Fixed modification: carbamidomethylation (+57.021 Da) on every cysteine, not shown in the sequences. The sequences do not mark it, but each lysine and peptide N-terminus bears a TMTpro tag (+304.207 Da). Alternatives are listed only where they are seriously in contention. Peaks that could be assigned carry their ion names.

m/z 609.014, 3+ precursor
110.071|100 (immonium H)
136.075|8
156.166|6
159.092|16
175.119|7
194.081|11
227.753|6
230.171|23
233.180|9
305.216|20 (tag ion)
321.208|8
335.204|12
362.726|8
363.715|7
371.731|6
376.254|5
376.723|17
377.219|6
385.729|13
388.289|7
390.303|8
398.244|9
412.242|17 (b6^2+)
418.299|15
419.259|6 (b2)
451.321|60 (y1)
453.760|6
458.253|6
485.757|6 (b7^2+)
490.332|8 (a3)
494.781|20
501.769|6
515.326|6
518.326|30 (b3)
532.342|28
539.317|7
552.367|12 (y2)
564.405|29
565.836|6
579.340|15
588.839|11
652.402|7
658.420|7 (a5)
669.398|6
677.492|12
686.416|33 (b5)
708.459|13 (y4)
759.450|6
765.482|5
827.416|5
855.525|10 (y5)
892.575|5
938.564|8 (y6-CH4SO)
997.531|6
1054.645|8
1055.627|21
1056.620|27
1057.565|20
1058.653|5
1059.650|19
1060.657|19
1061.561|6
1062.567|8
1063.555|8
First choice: GGVPAHM[+15.9949]FGVTK (prob. 0.99)
PTMs: oxidation on M7
Molecular formula: C70[13C]14H135N17[15N]4O21S
Calculated monoisotopic mass: 1824.0213 Da
Intensity explained: 38%
Measured neutral mass: 1824.020 Da

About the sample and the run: The sample derives from Homo sapiens. Experimental condition: material: cells. The digest was prepared with trypsin. Fragmented by HCD.